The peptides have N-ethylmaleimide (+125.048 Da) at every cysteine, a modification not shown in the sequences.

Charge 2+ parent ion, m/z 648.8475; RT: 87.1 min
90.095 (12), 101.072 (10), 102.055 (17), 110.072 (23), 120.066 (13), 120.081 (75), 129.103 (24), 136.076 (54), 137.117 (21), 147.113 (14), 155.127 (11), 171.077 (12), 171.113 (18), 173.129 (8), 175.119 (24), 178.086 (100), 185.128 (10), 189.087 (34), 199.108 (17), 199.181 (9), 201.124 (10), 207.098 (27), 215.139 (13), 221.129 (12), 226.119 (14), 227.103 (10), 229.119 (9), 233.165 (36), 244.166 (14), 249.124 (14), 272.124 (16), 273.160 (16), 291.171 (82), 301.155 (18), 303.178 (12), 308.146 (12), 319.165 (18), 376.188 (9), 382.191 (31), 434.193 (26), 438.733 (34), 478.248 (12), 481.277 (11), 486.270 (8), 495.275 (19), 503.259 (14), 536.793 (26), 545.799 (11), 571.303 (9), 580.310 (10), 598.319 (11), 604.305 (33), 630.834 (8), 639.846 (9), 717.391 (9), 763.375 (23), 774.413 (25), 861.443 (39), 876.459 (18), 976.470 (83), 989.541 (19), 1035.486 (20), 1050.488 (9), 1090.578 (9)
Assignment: TPEQVAHILTST
Confidence: near certain
Other possibilities: n/a
Calculated monoisotopic mass: 1295.6721 Da | Bond coverage: 7 of 11 | Protein match: Conserved oligomeric Golgi complex subunit 6 (Cog6, Q9V564) | Location: 619-630 | Species: Drosophila melanogaster | Residues whose order the peaks leave open: E3-H7
Matched peaks:
imm Q 101.072
y1-H2O 102.055
imm H 110.072
y1 120.066
a2 171.113
y2-H2O 189.087
b2 199.108
y2 207.098
y3 308.146
b7²⁺ 382.191
b8²⁺ 438.733
b9-H2O²⁺ 486.270
b9²⁺ 495.275
b10-H2O²⁺ 536.793
b10²⁺ 545.799
b11-H2O²⁺ 580.310
y11²⁺ 598.319
b7 763.375
b8 876.459
b9 989.541

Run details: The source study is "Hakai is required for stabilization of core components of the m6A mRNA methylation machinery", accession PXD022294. The sample was obtained from Drosophila melanogaster. Sample details: strain: S2R+; material: cells; silac mix: Hakai knockdown (heavy) vs lacZ control knockdown (light), forward. Protease used: trypsin. Fragmentation was carried out by HCD, with Q Exactive Plus as the instrument.